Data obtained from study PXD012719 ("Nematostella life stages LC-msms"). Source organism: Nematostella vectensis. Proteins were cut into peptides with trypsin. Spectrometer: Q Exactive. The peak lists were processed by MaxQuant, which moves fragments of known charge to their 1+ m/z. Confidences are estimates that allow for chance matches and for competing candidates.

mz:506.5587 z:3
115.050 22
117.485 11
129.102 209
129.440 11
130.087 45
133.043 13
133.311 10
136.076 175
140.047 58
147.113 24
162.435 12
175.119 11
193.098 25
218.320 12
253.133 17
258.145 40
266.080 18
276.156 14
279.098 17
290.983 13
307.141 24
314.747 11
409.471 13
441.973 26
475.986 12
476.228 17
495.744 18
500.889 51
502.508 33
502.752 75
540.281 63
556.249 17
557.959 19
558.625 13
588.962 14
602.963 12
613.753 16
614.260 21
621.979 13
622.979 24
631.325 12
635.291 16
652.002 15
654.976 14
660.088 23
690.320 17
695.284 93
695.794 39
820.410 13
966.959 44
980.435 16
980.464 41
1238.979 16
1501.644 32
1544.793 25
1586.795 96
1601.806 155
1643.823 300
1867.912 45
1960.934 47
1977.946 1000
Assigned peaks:
ion	m/z
y1	147.113
y2	276.156
y5	635.291
y7	820.410
y8	980.435
y9^2	556.249
y10^2	613.753
y11^2	695.284
y1-18	129.102
y1-17	130.087
y2-18	258.145
p-17^3	500.889
immonium C(cam)	133.043
immonium Y	136.076
y10^2 isotope	614.260
Rank 1: KYDMC(+57.02)GKTEEEK - 0.99
Modifications: carbamidomethylation on C5
Monoisotopic mass: 1516.6538 Da
Error: +0.3 ppm
Intensity explained: 23%
Cleavages seen: 8 of 11
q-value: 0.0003
Protein: glutathione transferase (NEMVEDRAFT_v1g184426, A7S183)
Location: 81-92